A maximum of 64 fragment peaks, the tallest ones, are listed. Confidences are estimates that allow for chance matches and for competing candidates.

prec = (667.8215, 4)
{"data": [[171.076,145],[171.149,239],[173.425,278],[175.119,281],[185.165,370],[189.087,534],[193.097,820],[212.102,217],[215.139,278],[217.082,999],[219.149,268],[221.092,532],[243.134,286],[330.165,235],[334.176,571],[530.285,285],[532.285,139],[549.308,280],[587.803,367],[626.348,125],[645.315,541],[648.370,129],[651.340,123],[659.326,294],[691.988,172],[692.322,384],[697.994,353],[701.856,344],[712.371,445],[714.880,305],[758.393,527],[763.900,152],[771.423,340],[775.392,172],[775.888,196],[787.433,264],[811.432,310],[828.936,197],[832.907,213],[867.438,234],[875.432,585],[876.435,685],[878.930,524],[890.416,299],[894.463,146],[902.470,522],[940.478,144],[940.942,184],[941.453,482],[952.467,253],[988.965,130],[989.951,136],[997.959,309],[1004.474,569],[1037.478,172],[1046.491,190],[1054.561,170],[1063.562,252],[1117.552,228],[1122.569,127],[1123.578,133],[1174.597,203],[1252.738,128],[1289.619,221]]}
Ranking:
* GYLVGSPNTDDFIDSNSKVEFAHR, high
Mods: none
Share of listed intensity explained: 41%
Bonds covered: 15 of 23
Observed mass: 2667.257 Da
Fragment assignments:
m/z 175.12: y1
m/z 530.29: y4
m/z 659.33: y5
m/z 330.17: y5^2+
m/z 758.39: y6
m/z 1174.60: y10
m/z 587.80: y10^2+
m/z 1289.62: y11
m/z 645.32: y11^2+
m/z 701.86: y12^2+
m/z 775.39: y13^2+
m/z 832.91: y14^2+
m/z 890.42: y15^2+
m/z 940.94: y16^2+
m/z 997.96: y17^2+
m/z 1046.49: y18^2+
m/z 697.99: y18^3+
m/z 221.09: b2
m/z 334.18: b3
m/z 1004.47: b10
m/z 988.97: y17-H2O^2+
m/z 1037.48: y18-H2O^2+
m/z 193.10: a2
m/z 775.89: y13^2+ iso1

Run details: For digestion, trypsin was used. These are HCD spectra acquired on Orbitrap Fusion.